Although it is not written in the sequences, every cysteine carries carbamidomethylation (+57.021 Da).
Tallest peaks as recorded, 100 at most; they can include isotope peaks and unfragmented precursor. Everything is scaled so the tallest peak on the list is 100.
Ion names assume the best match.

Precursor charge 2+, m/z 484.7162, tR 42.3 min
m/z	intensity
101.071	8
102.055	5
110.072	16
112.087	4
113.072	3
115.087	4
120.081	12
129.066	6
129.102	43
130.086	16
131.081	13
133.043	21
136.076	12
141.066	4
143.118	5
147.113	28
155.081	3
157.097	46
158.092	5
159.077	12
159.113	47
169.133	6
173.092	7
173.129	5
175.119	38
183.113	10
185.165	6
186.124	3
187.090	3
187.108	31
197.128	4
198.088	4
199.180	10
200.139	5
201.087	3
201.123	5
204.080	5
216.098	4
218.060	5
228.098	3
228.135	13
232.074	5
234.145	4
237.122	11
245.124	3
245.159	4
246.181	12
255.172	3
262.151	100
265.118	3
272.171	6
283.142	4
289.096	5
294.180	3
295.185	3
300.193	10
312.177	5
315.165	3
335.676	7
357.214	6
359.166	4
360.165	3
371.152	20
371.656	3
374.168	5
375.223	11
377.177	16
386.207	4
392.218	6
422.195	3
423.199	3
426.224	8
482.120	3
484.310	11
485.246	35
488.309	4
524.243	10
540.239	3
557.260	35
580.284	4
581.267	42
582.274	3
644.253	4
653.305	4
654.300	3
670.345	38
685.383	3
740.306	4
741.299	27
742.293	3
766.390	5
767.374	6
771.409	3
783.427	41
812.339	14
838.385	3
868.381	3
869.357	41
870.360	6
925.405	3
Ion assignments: internal-GA-CO 101.07, Imm-R-NH3 112.09, Imm-F 120.08, internal-GA 129.07, a2 129.10, Imm-C(cam) 133.04, b2 157.10, y1-NH3 158.09, y1 175.12, a3 200.14, internal-AC-CO 204.08, internal-CG 218.06, b3 228.14, internal-AC 232.07, y2-NH3 245.12, y2 262.15, internal-GAC 289.10, y3-H2O 359.17, y6 2+ 371.15, y6 2+ M+1 371.66, y3 377.18, y4 524.24, y5 581.27, y5 M+1 582.27, y6 741.30, y7 812.34, y8 869.36, y8 M+1 870.36
ID: VGACGFN[Deamidated]SR (secure, 99%)
Elemental formula: C39H61N13O14S; Monoisotopic mass: 967.4182 Da; Matched intensity: 45%; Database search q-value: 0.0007; Organism: Mus musculus; Order not fixed by the main ion series: none

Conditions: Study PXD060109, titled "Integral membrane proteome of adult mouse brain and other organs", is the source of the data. Origin (species): Mus musculus. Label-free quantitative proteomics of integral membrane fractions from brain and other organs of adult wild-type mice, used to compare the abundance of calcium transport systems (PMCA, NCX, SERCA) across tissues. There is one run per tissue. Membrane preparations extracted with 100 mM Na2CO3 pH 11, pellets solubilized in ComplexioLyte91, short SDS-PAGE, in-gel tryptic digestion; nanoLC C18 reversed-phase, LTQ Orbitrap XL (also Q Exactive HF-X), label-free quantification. Recorded for this sample: genotype: wild type; material: intestine; extract: integral membrane fraction (carbonate-extracted); time: adult. Peptides were generated by digestion with trypsin.